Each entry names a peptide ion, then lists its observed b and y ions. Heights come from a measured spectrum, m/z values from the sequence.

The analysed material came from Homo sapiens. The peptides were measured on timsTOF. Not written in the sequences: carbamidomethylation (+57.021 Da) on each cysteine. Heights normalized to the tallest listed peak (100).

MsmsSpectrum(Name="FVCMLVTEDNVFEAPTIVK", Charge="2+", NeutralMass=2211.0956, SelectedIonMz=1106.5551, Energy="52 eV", mz=[407.175,460.313,538.215,557.366,628.403,651.299,750.368,757.445,851.415,980.458,1095.485,1209.528,1232.652,1361.695,1462.742,1561.811], intensity=[65,77,76,81,100,71,47,60,87,36,25,53,20,21,45,49], ann=["b3","y4","b4","y5","y6","b5","b6","y7","b7","b8","b9","b10","y11","y12","y13","y14"])

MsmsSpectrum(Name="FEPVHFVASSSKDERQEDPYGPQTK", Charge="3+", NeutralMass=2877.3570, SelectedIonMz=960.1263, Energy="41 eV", mz=[374.171,473.272,530.293,610.298,659.823,757.367,790.409,1011.972,1061.506,1431.690], intensity=[42,73,80,30,65,42,43,100,96,29], ann=["b3","y4","y5","b5","y11²⁺","b6","y7","y18²⁺","y19²⁺","b13"])

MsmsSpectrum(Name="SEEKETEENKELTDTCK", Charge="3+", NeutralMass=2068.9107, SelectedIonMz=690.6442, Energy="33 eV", mz=[408.191,619.290,624.266,667.291,774.357,833.352,866.392,994.487], intensity=[100,99,24,59,81,60,72,46], ann=["y3","y10²⁺","y5","b11²⁺","b13²⁺","b7","y7","y8"])